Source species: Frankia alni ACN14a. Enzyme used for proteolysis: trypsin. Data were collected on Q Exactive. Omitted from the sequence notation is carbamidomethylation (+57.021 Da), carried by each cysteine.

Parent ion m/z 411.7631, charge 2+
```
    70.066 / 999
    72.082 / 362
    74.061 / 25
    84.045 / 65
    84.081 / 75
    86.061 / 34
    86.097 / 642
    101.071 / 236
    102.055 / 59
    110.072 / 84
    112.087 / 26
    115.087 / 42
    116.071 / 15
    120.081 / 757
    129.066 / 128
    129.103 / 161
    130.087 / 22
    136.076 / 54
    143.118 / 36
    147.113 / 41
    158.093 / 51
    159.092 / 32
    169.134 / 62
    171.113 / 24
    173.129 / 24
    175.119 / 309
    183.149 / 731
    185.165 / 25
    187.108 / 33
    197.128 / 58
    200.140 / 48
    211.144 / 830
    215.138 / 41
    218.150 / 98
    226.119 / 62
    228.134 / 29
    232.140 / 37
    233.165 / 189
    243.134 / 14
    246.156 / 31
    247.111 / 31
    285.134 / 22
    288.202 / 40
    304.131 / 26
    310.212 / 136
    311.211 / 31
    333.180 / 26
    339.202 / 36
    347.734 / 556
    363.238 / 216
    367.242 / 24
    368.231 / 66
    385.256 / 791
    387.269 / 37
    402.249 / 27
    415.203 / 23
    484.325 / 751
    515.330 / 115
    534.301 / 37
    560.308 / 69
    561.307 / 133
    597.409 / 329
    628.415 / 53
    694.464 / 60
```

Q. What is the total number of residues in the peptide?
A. It contains 8 residues.

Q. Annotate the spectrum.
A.
m/z 175.119: y1
m/z 288.202: y2
m/z 385.256: y3
m/z 484.325: y4
m/z 597.409: y5
m/z 694.464: y6
m/z 347.734: y6^2
m/z 129.066: b2
m/z 226.119: b3
m/z 339.202: b4
m/z 158.093: y1-17
m/z 368.231: y3-17
m/z 101.071: a2
m/z 311.211: a4
m/z 169.134: internal VP-28
m/z 183.149: internal PL-28
m/z 197.128: internal VP
m/z 211.144: internal PL
m/z 310.212: internal PLV
m/z 70.066: P immonium
m/z 72.082: V immonium
m/z 86.097: L/I immonium
m/z 112.087: R-17 immonium

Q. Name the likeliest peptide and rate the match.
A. GAPLVPLR, confident